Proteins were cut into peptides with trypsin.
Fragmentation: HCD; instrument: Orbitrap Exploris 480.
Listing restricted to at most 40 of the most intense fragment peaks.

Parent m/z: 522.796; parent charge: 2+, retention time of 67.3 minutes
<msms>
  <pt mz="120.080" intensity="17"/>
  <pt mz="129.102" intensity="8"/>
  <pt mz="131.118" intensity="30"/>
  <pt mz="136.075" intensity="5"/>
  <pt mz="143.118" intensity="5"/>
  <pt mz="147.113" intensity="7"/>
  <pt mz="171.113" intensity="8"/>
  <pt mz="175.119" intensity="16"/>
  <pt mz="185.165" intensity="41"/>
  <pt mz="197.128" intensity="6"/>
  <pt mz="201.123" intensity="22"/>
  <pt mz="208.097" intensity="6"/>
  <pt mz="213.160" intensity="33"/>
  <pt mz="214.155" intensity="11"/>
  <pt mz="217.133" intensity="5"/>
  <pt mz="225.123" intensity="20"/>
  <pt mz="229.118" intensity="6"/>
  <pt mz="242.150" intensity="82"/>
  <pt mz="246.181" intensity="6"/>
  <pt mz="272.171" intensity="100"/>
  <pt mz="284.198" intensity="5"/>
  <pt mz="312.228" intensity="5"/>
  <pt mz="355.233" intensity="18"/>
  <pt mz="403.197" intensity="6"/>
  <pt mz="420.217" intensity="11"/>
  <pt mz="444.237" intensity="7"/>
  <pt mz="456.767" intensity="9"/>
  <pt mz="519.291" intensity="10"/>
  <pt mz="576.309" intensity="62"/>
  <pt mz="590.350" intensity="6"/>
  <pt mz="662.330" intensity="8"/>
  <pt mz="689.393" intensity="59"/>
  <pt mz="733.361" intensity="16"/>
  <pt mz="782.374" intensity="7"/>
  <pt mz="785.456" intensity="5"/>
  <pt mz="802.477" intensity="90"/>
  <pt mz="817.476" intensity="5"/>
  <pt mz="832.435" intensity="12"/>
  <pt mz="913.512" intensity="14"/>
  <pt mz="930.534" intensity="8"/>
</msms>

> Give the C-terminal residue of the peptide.
R, arginine.

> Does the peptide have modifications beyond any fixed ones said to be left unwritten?
Modifications to report: none.

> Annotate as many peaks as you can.
| m/z | ion |
|---|---|
| 120.080 | immonium F |
| 175.119 | y1 |
| 185.165 | a2 |
| 213.160 | b2 |
| 272.171 | y2 |
| 284.198 | int. LVA |
| 312.228 | b3 |
| 662.330 | y6 |
| 733.361 | y7 |
| 832.435 | y8 |

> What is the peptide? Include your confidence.
* VLVAAGFDPR (prob. 99%)
Looks chimeric with: IQLLGVSGTR (2+), giving b2 242.150, b3 355.233, y4 420.217, y5 519.291, y6 576.309, y7 689.393, y8 802.477, y9 930.534